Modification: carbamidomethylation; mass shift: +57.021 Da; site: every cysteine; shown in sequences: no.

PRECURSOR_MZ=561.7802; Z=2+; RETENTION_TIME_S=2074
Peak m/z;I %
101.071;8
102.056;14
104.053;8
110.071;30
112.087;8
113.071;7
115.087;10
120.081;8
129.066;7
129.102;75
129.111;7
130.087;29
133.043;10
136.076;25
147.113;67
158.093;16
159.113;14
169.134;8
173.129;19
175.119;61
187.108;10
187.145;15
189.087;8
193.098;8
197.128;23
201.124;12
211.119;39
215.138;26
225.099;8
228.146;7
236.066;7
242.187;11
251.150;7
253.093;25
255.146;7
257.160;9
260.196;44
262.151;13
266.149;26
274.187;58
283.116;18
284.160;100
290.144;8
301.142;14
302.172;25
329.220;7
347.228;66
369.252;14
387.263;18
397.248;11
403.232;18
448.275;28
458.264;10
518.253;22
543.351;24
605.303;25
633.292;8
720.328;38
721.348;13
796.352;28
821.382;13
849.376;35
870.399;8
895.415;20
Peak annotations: 175.119 -> y1 +R; 274.187 -> y2 +V; 403.232 -> y3 +E; 518.253 -> y4 +D; 633.292 -> y5 +D; 796.352 -> y6 +Y; 895.415 -> y7 +V; 228.146 -> b2 +AR; 605.303 -> b5 +VYD; 720.328 -> b6 +D; 849.376 -> b7 +E; 158.093 -> y1-NH3; 257.160 -> y2-NH3; 211.119 -> b2-NH3; 821.382 -> a7; 102.056 -> imm E; 112.087 -> imm R-NH3; 136.076 -> imm Y
Potential peptides: {"ARVYDDEVR": "99%"}
Modified residues: none | Chemical formula: C47H75N15O17 | Calculated monoisotopic mass: 1121.5465 Da | Precursor error: -0.6 ppm | Precursor neutral mass: 1121.546 Da

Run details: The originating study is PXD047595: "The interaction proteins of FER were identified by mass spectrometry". The sample is from Arabidopsis thaliana. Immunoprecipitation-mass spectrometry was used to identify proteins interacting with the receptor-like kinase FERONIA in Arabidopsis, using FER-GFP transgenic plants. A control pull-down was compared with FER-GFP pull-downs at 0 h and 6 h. Bead-bound IP proteins denatured in GdmCl, filter-aided (10 kDa) trypsin digestion, C18 StageTip desalting; nano-LC C18 90 min gradient on Q Exactive Plus, top-20 DDA HCD. Experimental condition: genotype: FER-GFP transgenic; treatment: FER-GFP pull-down. Protease: trypsin. Run on Q Exactive Plus, fragmented with HCD.